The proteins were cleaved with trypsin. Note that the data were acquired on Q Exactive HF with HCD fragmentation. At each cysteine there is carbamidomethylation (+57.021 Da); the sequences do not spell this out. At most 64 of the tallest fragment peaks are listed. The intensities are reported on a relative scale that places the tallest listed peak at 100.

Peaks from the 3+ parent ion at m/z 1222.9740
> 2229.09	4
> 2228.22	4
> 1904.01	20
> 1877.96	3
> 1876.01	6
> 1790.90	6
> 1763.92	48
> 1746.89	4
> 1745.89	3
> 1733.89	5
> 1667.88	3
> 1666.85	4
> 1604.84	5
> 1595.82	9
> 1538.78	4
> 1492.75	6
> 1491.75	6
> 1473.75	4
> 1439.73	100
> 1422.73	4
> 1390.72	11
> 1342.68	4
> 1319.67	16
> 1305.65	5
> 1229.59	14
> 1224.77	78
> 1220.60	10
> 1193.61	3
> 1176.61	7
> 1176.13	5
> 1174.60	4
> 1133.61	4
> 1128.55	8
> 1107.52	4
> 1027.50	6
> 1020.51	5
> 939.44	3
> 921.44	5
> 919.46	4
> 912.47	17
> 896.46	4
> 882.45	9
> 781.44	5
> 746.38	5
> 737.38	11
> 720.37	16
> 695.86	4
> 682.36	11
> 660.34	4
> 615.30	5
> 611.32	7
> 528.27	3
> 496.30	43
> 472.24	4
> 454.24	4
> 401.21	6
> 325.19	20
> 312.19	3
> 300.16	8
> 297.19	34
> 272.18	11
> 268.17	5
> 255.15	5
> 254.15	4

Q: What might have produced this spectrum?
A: WLTAGESHGPALVATLEGLPAGVPITTDMVADHLAR
Confidence in the match: 99%
Other possibilities: none found

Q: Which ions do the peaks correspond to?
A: 496.30: y4, 611.32: y5, 682.36: y6, 781.44: y7, 912.47: y8, 1027.50: y9, 1128.55: y10, 1229.59: y11, 615.30: y11++, 1342.68: y12, 1439.73: y13, 720.37: y13++, 1538.78: y14, 1595.82: y15, 1666.85: y16, 1763.92: y17, 882.45: y17++, 939.44: b9, 1107.52: b11, 1220.60: b12, 1319.67: b13, 660.34: b13++, 1390.72: b14, 695.86: b14++, 1491.75: b15, 746.38: b15++, 1604.84: b16, 1733.89: b17, 1790.90: b18, 1904.01: b19, 1746.89: b35++, 1745.89: y17-H2O, 1473.75: b15-H2O, 737.38: b15-H2O++, 272.18: a2, 254.15: int. GVP, 268.17: int. GLP, 312.19: int. PIT, 325.19: int. PAGV, 528.27: int. PITTD, 1492.75: b15 isotope

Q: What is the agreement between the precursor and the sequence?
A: The expected m/z is 1222.9698, making the error +3.4 ppm.

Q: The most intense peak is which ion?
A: Ion: y13. m/z: 1439.73. Corresponds to the last 13 residues (PITTDMVADHLAR), charge 1+.

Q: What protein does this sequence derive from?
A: Chorismate synthase (aroC, A0ABY6I2N3), residues 6 to 41.

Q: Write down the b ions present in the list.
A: b9, b11, b12, b13, b14, b15, b16, b17, b18, b19 and b35.